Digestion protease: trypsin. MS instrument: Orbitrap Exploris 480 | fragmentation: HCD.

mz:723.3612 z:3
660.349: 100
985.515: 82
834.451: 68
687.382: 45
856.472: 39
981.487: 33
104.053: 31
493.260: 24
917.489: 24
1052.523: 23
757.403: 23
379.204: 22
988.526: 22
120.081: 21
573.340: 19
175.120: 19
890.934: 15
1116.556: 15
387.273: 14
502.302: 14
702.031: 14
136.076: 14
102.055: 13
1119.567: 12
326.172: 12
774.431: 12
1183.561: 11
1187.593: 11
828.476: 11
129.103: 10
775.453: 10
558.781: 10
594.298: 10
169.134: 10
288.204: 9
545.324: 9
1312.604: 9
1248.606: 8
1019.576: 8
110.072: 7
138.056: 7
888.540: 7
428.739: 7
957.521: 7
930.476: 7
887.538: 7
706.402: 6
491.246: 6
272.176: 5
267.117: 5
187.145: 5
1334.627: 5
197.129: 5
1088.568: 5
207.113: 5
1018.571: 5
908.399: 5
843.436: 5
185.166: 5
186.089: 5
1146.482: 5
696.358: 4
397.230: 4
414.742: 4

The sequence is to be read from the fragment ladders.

Charge 3+ and m/z 723.3612 put the neutral mass of the precursor at 2167.062 Da.

y ladder as read from the C-terminus, with water plus a proton (19.018) as the base:
y1 175.120: +156.102 = R
y2 288.204: +113.084 = L/I
y3 387.273: +99.069 = V
y4 502.302: +115.029 = D
y5 573.340: +71.038 = A
y6 687.382: +114.042 = N
y7 834.451: +147.069 = F
y8 981.487: +147.036 = M(+15.99)
y9 1052.523: +71.036 = A
y10 1183.561: +131.038 = M
y11 1312.604: +129.043 = E
Final y -> MH+: 855.47 = residues not identified by this step

The b-ion series, read from the N-terminus, with a start of 1.007 (one proton):
b 545.324: +544.317 = residues not identified by this step
b 660.349: +115.025 = D
b 757.403: +97.054 = P
b 856.472: +99.069 = V
b 985.515: +129.043 = E
b 1116.556: +131.041 = M
b 1187.593: +71.037 = A
b 1334.627: +147.034 = M(+15.99)

Result: {544.317}DPVEMAM(ox)FNADVLR, incomplete where a mass is shown. Leu and Ile weigh the same, so both are written L.

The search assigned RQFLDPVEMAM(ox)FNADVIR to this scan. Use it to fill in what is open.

544.317 = RQFL (calculated 544.312)
Calculated mass 2167.055 Da; observed 2167.062 Da.

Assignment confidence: 99%
Explained peaks: 102.055 Imm-E; 104.053 Imm-M; 120.081 Imm-F; 169.134 internal-PV-CO; 175.120 y1; 186.089 internal-NA; 197.129 internal-PV; 288.204 y2; 326.172 internal-LDP; 379.204 b6++; 387.273 y3; 428.739 b7++; 491.246 y8++; 493.260 b8++; 502.302 y4; 545.324 b4; 558.781 b9++; 573.340 y5; 594.298 b10++; 660.349 b5; 687.382 y6; 702.031 parent-CH4SO+++; 757.403 b6; 828.476 a7; 834.451 y7; 856.472 b7; 917.489 y8-CH4SO; 957.521 a8; 981.487 y8; 985.515 b8; 988.526 y9-CH4SO; 1052.523 y9; 1116.556 b9; 1119.567 y10-CH4SO; 1183.561 y10; 1187.593 b10; 1248.606 y11-CH4SO; 1312.604 y11; 1334.627 b11